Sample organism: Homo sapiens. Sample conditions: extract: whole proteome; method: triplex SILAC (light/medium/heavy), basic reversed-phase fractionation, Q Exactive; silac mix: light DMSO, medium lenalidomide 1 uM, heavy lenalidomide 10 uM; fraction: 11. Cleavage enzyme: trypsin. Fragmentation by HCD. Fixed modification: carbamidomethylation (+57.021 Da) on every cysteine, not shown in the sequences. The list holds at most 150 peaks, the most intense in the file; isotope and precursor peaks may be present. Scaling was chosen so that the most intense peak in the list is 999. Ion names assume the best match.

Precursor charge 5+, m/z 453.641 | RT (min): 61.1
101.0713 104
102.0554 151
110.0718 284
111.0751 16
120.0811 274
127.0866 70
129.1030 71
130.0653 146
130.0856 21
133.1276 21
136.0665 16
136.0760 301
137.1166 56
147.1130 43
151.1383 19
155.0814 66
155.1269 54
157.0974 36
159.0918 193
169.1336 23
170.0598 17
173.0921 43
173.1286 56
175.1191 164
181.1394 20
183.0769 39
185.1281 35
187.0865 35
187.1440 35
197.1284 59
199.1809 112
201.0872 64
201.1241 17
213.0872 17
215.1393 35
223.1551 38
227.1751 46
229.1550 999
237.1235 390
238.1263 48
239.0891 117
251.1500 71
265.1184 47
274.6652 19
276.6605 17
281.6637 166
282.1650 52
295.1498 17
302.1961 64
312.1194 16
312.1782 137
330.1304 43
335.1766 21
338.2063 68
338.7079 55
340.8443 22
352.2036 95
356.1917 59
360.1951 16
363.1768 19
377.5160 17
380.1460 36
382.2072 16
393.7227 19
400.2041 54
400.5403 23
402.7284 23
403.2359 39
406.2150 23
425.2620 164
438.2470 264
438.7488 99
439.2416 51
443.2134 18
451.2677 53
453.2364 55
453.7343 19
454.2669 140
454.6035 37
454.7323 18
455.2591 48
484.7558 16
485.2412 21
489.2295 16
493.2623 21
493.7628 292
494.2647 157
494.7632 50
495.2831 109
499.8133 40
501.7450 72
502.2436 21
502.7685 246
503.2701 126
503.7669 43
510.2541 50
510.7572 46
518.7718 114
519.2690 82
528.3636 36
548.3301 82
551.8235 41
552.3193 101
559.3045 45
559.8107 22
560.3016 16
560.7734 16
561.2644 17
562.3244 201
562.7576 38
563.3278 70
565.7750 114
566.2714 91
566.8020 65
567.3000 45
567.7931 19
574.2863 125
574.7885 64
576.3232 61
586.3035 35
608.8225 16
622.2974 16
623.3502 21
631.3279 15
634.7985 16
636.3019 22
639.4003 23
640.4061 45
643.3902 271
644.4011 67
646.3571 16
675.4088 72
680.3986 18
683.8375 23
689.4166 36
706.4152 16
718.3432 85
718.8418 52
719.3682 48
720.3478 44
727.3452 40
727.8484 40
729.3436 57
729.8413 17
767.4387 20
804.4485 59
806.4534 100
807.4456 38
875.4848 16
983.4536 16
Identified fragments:
101.0713  immonium Q
102.0554  immonium E
110.0718  immonium H
111.0751  immonium H isotope
127.0866  a2
155.0814  b2
159.0918  immonium W
175.1191  y1
281.6637  y4(2+)
282.1650  y4(2+) isotope
295.1498  y2-NH3
312.1194  int(EAE-H2O)
312.1782  y2
330.1304  int(EAE)
338.2063  y5(2+)
338.7079  y5(2+) isotope
356.1917  int(NQL)
360.1951  b7(2+)
363.1768  b4
393.7227  y6-H2O(2+)
402.7284  y6(2+)
425.2620  y3
438.2470  y7(2+)
438.7488  y7(2+) isotope
443.2134  int(LEAE)
493.7628  y8-H2O(2+)
494.2647  y8-H2O(2+) isotope
494.7632  y8-H2O(2+) 2nd isotope
501.7450  b9-NH3(2+)
502.2436  b9-NH3(2+) isotope
502.7685  y8(2+)
503.2701  y8(2+) isotope
503.7669  y8(2+) 2nd isotope
510.2541  b9(2+)
510.7572  b9(2+) isotope
559.3045  y9(2+)
559.8107  y9(2+) isotope
562.3244  y4
563.3278  y4 isotope
565.7750  b10-NH3(2+)
566.2714  b10-NH3(2+) isotope
566.8020  precursor(4+)
574.2863  b10(2+)
574.7885  b10(2+) isotope
675.4088  y5
804.4485  y6
875.4848  y7
Call: GPAHDKLWNQLEAEIHLHR
Assignment confidence: firm, 99%
Chemical formula: C101H154N32O28
Monoisotopic mass: 2263.1610 Da
Explained intensity: 40%
Backbone bonds with an ion: 13 of 18
Stretches of unproven order: G1-P2, A3-H4, D5-L7, W8-N9